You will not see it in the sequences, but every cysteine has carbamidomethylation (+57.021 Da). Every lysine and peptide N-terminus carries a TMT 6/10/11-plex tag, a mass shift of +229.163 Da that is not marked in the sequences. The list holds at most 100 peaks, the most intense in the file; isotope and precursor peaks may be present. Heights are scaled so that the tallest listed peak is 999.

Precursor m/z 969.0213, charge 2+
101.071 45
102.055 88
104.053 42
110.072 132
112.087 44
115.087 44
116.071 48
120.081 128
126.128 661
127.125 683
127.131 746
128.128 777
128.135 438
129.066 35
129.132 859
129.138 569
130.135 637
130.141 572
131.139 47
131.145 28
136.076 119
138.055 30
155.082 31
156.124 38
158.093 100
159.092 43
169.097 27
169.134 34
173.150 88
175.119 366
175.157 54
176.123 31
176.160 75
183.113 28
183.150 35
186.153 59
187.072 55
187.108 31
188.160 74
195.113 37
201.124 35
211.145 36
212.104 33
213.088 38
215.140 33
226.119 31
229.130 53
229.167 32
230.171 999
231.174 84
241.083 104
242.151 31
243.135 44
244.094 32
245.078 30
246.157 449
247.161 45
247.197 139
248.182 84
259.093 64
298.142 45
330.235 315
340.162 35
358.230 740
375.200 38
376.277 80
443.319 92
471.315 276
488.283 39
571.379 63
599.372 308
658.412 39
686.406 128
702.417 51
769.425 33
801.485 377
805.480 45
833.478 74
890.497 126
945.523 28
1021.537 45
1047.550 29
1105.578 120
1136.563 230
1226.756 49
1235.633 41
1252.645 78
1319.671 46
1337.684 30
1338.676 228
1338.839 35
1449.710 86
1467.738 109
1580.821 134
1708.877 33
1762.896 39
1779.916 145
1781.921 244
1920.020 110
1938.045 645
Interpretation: QLQSFGMDVTLLEAR (99%)
PTMs: only the fixed ones
Chemical formula: C82[13C]4H142N21[15N]O26S
Theoretical neutral mass: 1936.0291 Da
Intensity explained: 76%
Bonds covered: 13 of 14
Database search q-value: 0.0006
Protein: Lysine-specific histone demethylase 1A (KDM1A, O60341)
Taxon: Homo sapiens
Peak labels: 175.119 y1, 246.157 y2, 375.200 y3, 488.283 y4, 702.417 y6, 801.485 y7, 1047.550 y9, 1338.676 y12, 358.230 b1, 471.315 b2, 599.372 b3, 686.406 b4, 833.478 b5, 890.497 b6, 1021.537 b7, 1136.563 b8, 1235.633 b9, 158.093 y1-17, 229.130 y2-17, 1449.710 y13-17, 330.235 a1, 443.319 a2, 571.379 a3, 658.412 a4, 805.480 a5, 183.113 int(VT-18), 201.124 int(VT), 215.140 int(TL), 242.151 int(LQ), 243.135 int(LE), 101.071 Imm-Q, 102.055 Imm-E, 104.053 Imm-M, 112.087 Imm-R-17, 120.081 Imm-F, 230.171 tag ion, 126.128 tag reporter, 127.125 tag reporter, 127.131 tag reporter, 128.128 tag reporter, 128.135 tag reporter, 129.132 tag reporter, 129.138 tag reporter, 130.135 tag reporter, 130.141 tag reporter, 131.139 tag reporter, 131.145 tag reporter, 176.123 y1 iso1, 231.174 tag ion iso1, 247.161 y2 iso1

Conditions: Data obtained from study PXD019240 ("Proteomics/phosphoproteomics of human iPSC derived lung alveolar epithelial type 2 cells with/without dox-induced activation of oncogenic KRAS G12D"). The sample was prepared from Homo sapiens. Proteins were digested with trypsin. The instrument used was Q Exactive HF-X. Fragment m/z values are singly charged equivalents where a charge could be assigned, and as recorded otherwise.